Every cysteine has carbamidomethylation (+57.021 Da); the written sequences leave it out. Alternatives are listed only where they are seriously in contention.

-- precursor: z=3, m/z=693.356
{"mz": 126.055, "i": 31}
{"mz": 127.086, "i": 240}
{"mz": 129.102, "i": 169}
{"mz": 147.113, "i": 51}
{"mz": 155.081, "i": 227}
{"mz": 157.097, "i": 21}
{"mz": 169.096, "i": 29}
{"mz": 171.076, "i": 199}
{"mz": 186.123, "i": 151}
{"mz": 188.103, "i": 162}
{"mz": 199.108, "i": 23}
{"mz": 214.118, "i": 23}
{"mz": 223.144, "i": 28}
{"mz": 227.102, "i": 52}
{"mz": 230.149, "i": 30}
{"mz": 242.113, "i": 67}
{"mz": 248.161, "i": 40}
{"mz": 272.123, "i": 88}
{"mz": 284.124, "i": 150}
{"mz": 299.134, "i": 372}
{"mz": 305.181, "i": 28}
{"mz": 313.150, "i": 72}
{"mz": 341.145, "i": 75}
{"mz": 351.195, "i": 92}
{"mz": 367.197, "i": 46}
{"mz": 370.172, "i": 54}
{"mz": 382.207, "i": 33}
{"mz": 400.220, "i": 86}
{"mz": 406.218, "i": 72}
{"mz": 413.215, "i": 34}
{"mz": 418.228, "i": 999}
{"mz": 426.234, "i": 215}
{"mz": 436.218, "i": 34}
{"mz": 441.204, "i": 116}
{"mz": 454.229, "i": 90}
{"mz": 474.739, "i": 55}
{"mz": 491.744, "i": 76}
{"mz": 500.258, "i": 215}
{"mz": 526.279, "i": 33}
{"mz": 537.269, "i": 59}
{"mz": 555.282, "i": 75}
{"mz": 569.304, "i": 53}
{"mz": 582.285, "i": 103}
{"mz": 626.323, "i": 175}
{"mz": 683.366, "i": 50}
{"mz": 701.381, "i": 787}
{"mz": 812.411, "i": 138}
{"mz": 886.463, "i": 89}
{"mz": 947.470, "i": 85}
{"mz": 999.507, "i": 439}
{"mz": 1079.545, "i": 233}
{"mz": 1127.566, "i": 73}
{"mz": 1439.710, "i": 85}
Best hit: GPEGIGKP(ox)GAAGAP(ox)GQP(ox)GIP(ox)GTK, 0.70
Observed mass: 2077.046 Da
Fragment annotation: {"a(2)": 127.086, "y(1)-H2O": 129.102, "y(1)": 147.113, "b(2)": 155.081, "int. P(ox)G": 171.076, "int. GK": 186.123, "int. PE-CO": 199.108, "int. QP(ox)-CO": 214.118, "int. PE": 227.102, "y(2)-H2O": 230.149, "int. QP(ox)": 242.113, "y(2)": 248.161, "int. P(ox)GT": 272.123, "b(3)": 284.124, "int. P(ox)GQ": 299.134, "y(3)": 305.181, "a(4)": 313.150, "b(4)": 341.145, "y(7)(2+)": 351.195, "int. AP(ox)GQ": 370.172, "y(4)-H2O": 400.220, "y(8)-H2O(2+)": 406.218, "y(4)": 418.228, "a(5)": 426.234, "b(5)-H2O": 436.218, "b(5)": 454.229, "y(10)-NH3(2+)": 491.744, "y(10)(2+)": 500.258, "y(12)-H2O(2+)": 555.282, "int. P(ox)GQP(ox)GI": 582.285, "y(14)-H2O(2+)": 626.323, "y(7)-H2O": 683.366, "y(7)": 701.381, "y(8)-NH3": 812.411, "y(9)": 886.463, "y(10)": 999.507, "b(13)": 1079.545, "y(12)": 1127.566, "y(16)": 1439.710}

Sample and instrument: The specimen is from Homo sapiens. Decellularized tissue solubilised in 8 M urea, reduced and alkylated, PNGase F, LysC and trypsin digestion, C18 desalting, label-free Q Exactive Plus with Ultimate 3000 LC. Proteins were subjected to digestion with trypsin.